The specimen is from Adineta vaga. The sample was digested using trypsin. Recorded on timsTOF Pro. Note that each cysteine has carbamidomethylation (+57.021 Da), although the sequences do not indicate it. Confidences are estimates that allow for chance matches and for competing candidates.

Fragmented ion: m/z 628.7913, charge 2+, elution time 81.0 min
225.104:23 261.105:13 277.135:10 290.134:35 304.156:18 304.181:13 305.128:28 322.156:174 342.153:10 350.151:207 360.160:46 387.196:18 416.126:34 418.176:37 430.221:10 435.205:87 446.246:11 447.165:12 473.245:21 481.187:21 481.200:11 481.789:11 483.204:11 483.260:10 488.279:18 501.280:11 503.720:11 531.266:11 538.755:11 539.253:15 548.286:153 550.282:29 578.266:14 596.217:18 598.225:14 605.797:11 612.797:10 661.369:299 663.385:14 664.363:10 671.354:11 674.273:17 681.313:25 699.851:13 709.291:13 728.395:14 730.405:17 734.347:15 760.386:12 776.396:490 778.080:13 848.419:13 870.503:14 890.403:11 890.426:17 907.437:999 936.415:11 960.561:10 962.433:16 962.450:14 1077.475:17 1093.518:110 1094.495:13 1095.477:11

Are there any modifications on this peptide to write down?
No, nothing to report.

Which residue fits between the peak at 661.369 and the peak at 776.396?
Peak-to-peak difference 115.027; matches aspartate (D), residue mass 115.027.

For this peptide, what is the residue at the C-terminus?
R, arginine.

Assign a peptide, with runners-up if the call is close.
YWMDLLMER
Confidence: 99%

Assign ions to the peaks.
ion	m/z
y7	907.437
y6	776.396
y5	661.369
b2	350.151
a2	322.156
y4	548.286
y8	1093.518
y3	435.205
int. MDL	360.160
y3-NH3	418.176
b3	481.187
int. MDLL	473.245
b4	596.217
y2	304.156
b5	709.291
y8-NH3++	538.755
y4-NH3	531.266
y7-NH3	890.403

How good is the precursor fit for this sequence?
m/z calculated: 628.7938. Resulting error: -3.9 ppm.